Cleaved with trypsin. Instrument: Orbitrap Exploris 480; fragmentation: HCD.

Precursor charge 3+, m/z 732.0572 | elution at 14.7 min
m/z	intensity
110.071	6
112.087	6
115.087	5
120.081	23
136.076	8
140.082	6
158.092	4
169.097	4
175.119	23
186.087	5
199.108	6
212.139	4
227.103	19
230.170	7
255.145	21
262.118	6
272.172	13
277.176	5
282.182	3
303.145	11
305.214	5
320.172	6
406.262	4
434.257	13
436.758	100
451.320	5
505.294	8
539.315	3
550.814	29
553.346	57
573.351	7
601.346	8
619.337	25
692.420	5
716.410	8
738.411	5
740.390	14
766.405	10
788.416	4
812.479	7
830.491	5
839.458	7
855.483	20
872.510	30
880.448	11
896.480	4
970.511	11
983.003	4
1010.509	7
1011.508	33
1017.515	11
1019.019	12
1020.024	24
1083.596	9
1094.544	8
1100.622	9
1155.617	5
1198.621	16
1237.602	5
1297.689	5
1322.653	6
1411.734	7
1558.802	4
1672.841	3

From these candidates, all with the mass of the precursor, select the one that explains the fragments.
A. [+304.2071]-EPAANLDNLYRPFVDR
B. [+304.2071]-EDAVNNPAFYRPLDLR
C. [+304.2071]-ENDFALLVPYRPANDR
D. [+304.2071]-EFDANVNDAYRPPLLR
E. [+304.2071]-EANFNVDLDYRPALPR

E

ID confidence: firm
Ion assignments: 112.087 Imm-R-NH3 | 120.081 Imm-F | 136.076 Imm-Y | 158.092 y1-NH3 | 169.097 int PA | 175.119 y1 | 186.087 int AN | 255.145 y2-NH3 | 262.118 int NF | 272.172 y2 | 277.176 y5²⁺ | 282.182 int PAL | 305.214 whole tag | 320.172 int YR | 406.262 a1 | 434.257 b1 | 436.758 y7²⁺ | 505.294 b2 | 550.814 y9²⁺ | 553.346 y5 | 619.337 b3 | 692.420 y6-NH3 | 738.411 a4 | 766.405 b4 | 788.416 y13²⁺ | 855.483 y7-NH3 | 872.510 y7 | 880.448 b5 | 970.511 y8-NH3 | 1083.596 y9-NH3 | 1094.544 b7 | 1100.622 y9 | 1198.621 y10-NH3 | 1297.689 y11-NH3 | 1322.653 b9 | 1411.734 y12-NH3 | 1558.802 y13-NH3 | 1672.841 y14-NH3